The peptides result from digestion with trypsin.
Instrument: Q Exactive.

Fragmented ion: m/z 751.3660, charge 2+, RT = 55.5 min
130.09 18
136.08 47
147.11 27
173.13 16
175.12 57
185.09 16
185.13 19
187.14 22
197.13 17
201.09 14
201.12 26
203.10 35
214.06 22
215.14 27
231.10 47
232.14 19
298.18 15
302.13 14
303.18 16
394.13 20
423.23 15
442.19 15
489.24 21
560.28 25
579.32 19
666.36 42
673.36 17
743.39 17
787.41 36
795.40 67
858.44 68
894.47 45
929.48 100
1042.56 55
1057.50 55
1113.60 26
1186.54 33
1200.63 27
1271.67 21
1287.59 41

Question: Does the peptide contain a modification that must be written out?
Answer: Yes, it carries dioxidation on M5.

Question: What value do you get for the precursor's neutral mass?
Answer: 1500.717 Da, where the mass equals 2 times (m/z − 1.00728).

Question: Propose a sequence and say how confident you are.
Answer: ITTEM[+31.9898]VESGVFTR (prob. 90%)

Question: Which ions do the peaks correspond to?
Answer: {"175.12": "y1", "423.23": "y3", "579.32": "y5", "666.36": "y6", "795.40": "y7", "894.47": "y8", "1057.50": "y9", "1186.54": "y10", "1287.59": "y11", "215.14": "b2", "197.13": "b2-H2O", "298.18": "b3-H2O", "187.14": "a2", "394.13": "internal-TEM[+31.9898]"}